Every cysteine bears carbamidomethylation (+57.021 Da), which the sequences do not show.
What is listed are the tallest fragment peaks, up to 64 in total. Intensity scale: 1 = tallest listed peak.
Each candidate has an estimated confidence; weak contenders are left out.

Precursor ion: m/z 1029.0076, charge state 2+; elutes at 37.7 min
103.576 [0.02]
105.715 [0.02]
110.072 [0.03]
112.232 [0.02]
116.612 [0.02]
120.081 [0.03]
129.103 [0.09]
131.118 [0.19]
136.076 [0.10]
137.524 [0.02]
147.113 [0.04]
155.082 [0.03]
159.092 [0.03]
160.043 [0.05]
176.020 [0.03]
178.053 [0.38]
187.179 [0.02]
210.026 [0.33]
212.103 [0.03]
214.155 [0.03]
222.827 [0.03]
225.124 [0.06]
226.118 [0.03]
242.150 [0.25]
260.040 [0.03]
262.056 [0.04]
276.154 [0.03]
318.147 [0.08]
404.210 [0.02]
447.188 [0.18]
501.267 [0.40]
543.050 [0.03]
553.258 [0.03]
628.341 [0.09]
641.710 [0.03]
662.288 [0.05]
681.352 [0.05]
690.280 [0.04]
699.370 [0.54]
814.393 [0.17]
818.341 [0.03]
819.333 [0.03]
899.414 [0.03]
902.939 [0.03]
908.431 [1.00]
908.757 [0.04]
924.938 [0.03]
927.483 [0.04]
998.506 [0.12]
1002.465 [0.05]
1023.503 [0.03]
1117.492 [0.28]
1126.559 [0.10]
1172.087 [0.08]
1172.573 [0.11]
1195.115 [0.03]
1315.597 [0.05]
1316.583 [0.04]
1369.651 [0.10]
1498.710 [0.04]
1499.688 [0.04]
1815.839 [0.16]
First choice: LQPGYEGWQALDPTPQEK (99%)
Modified residues: none
Chemical formula: C93H137N23O30
Theoretical neutral mass: 2055.9902 Da
Mass error: +5.1 ppm
Observed mass: 2056.001 Da
Residues whose order the peaks leave open: L1-Q2, P3-Y5, G7-W8, P13-T14
Peak identities: y16²⁺ at 908.431, y6 at 699.370, y4 at 501.267, b2 at 242.150, internal PGYE at 447.188, y7 at 814.393, y16 at 1815.839, y9 at 998.506, y12 at 1369.651, y10 at 1126.559, imm. Y at 136.076, y1-H2O at 129.103, b2-NH3 at 225.124, y6-H2O at 681.352, y13 at 1498.710, y8 at 927.483, y1 at 147.113, internal PG at 155.082, internal QP at 226.118, y2 at 276.154, y16-H2O²⁺ at 899.414, internal PTPQE at 553.258, imm. W at 159.092, a2 at 214.155, y3 at 404.210

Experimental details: The sample was sourced from Homo sapiens. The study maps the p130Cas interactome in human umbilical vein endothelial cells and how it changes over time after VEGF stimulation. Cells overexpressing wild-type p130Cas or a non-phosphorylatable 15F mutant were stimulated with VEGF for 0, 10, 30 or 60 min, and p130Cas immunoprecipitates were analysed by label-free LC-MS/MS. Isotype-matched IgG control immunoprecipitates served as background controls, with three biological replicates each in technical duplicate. Sample conditions: strain: HUVEC; material: endothelial cell lysate immunoprecipitate; method: nanoLC-MS/MS Q Exactive, label-free DDA. The peptide ions were fragmented by HCD.